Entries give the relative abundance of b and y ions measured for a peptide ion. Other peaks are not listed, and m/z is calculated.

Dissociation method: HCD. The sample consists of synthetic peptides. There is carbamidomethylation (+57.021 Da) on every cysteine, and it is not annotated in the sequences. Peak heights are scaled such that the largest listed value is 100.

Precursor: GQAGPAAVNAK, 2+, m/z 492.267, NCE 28
147.113/12 = y1
186.087/81 = b2
257.124/27 = b3
314.146/14 = b4
332.193/10 = y3
335.698/23 = y7^2
364.208/6 = y8^2
399.727/5 = y9^2
431.261/10 = y4
502.298/12 = y5
573.336/5 = y6
670.388/54 = y7
727.410/71 = y8
798.447/100 = y9

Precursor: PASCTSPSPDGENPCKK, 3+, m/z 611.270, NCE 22
169.097/32 = b2
256.129/13 = b3
266.649/4 = y4^2
323.671/11 = y5^2
416.160/6 = b4
416.703/33 = y7^2
517.208/7 = b5
522.743/53 = y9^2
532.291/5 = y4
604.240/15 = b6
614.785/32 = y11^2
658.301/16 = y12^2
708.825/24 = y13^2
788.324/22 = b8
788.840/16 = y14^2
832.356/100 = y15^2
867.875/25 = y16^2
1000.404/10 = b10
1044.478/11 = y9

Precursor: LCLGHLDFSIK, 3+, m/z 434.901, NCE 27
147.113/31 = y1
260.197/8 = y2
274.122/28 = b2
291.147/4 = b5^2
347.229/7 = y3
361.708/1 = y6^2
387.206/1 = b3
405.202/1 = b7^2
430.237/35 = y7^2
444.228/1 = b4
458.748/36 = y8^2
494.297/23 = y4
515.290/64 = y9^2
522.253/1 = b9^2
581.286/9 = b5
595.305/100 = y10^2
609.324/20 = y5
694.370/1 = b6
722.408/30 = y6
809.397/2 = b7
859.467/8 = y7
916.489/28 = y8
956.466/1 = b8
1029.573/1 = y9
1043.498/6 = b9

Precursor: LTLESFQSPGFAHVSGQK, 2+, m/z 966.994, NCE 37
147.113/14 = y1
215.139/77 = b2
332.193/13 = y3
419.225/57 = y4
514.270/7 = y10^2
518.293/29 = y5
655.352/58 = y6
726.389/28 = y7
873.458/6 = y8
930.479/21 = y9
1027.532/100 = y10
1114.564/48 = y11
1389.691/6 = y13
1476.723/5 = y14

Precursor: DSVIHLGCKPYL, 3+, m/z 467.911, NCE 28
132.102/50 = y1
203.066/35 = b2
295.165/16 = y2
392.218/20 = y3
494.258/100 = y8^2
520.313/5 = y4
550.800/94 = y9^2
600.334/61 = y10^2
643.850/23 = y11^2
680.344/8 = y5
737.365/36 = y6
850.449/39 = y7
987.508/9 = y8

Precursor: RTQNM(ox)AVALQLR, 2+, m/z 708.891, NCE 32
175.119/100 = y1
288.203/10 = y2
359.669/7 = b6^2
409.203/7 = b7^2
416.262/5 = y3
444.721/11 = b8^2
500.258/6 = b4
501.263/7 = b9^2
529.346/8 = y4
770.488/25 = y7
817.398/27 = b7
888.436/45 = b8
1001.520/30 = b9
1129.578/30 = b10
1242.662/24 = b11
1260.673/11 = y11

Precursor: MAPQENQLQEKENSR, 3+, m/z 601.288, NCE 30
175.119/2 = y1
203.085/16 = b2
262.151/4 = y2
300.138/1 = b3
317.169/3 = y5^2
376.194/4 = y3
381.691/1 = y6^2
445.720/3 = y7^2
502.262/3 = y8^2
505.237/10 = y4
566.291/3 = y9^2
623.313/12 = y10^2
633.331/9 = y5
687.834/41 = y11^2
751.863/30 = y12^2
762.374/10 = y6
800.390/100 = y13^2
835.908/11 = y14^2
890.433/10 = y7
1003.517/4 = y8
1131.575/1 = y9
1245.618/2 = y10
1374.661/2 = y11
1426.663/1 = b12

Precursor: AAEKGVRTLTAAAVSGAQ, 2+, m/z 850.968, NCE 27
143.081/7 = b2
147.076/77 = y1
218.114/28 = y2
272.124/4 = b3
275.135/18 = y3
362.167/66 = y4
400.219/3 = b4
457.241/6 = b5
461.235/22 = y5
463.775/1 = b9^2
514.298/3 = b10^2
532.273/12 = y6
549.817/10 = b11^2
556.309/5 = b6
585.336/36 = b12^2
603.310/8 = y7
620.854/100 = b13^2
670.388/62 = b14^2
674.347/3 = y8
712.410/5 = b7
713.904/33 = b15^2
715.410/7 = y15^2
742.415/38 = b16^2
775.394/4 = y9
777.934/68 = b17^2
779.931/4 = y16^2
813.458/3 = b8
815.450/2 = y17^2
926.542/12 = b9
1027.589/10 = b10
1098.627/19 = b11
1145.627/5 = y12
1169.664/25 = b12
1240.701/45 = b13
1244.696/2 = y13
1301.717/13 = y14
1339.769/79 = b14
1426.801/17 = b15
1429.812/2 = y15
1483.823/15 = b16
1554.860/22 = b17

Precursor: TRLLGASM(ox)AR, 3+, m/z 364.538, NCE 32
175.119/89 = y1
186.124/6 = b3^2
240.615/11 = y4^2
246.156/53 = y2
258.156/88 = b2
371.240/90 = b3
393.191/31 = y3
480.223/67 = y4
484.324/22 = b4
541.346/100 = b5
551.261/12 = y5
608.282/21 = y6
612.383/22 = b6
699.415/3 = b7

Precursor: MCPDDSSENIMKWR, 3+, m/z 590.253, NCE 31
175.119/9 = y1
292.078/34 = b2
310.671/1 = y4^2
361.198/13 = y2
367.213/1 = y5^2
424.234/1 = y6^2
488.755/1 = y7^2
489.293/11 = y3
532.271/3 = y8^2
575.787/8 = y9^2
620.334/18 = y4
633.301/15 = y10^2
690.814/14 = y11^2
733.418/5 = y5
739.341/100 = y12^2
819.356/5 = y13^2
847.461/8 = y6
976.503/5 = y7
1063.535/6 = y8
1149.419/1 = b10
1150.567/4 = y9
1265.594/5 = y10
1380.621/5 = y11

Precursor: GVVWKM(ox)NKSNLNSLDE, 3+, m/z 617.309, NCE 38
148.060/100 = y1
157.097/34 = b2
256.166/28 = b3
263.087/76 = y2
376.171/2 = y3
442.245/10 = b4
523.776/2 = b9^2
567.275/3 = y10^2
580.798/4 = b10^2
637.340/5 = b11^2
694.361/4 = b12^2
717.375/3 = b6
737.877/2 = b13^2
831.418/3 = b7
959.513/2 = b8
1133.543/2 = y10